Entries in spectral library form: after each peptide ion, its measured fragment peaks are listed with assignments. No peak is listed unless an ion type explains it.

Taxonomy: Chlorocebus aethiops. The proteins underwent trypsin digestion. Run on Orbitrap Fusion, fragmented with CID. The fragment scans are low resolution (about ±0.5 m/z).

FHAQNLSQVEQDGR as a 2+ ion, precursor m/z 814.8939
285.14 -- 0.547 = b2,
475.25 -- 0.175 = y4,
598.37 -- 0.231 = b5,
604.26 -- 0.631 = y5,
685.31 -- 0.165 = y6-18,
694.32 -- 0.233 = b6-17,
703.37 -- 0.259 = y6,
711.35 -- 0.492 = b6,
918.42 -- 0.706 = y8,
919.54 -- 0.313 = y8 iso1,
926.50 -- 0.224 = b8,
1025.60 -- 0.380 = b9,
1026.55 -- 0.187 = b9 iso1,
1031.58 -- 0.276 = y9,
1145.61 -- 0.380 = y10,
1146.54 -- 0.187 = y10 iso1,
1273.67 -- 0.285 = y11,
1274.75 -- 0.242 = y11 iso1,
1344.71 -- 1.000 = y12,
1345.69 -- 0.729 = y12 iso1,
1397.68 -- 0.191 = b12,
1398.68 -- 0.184 = b12 iso1
Confidence: 0.99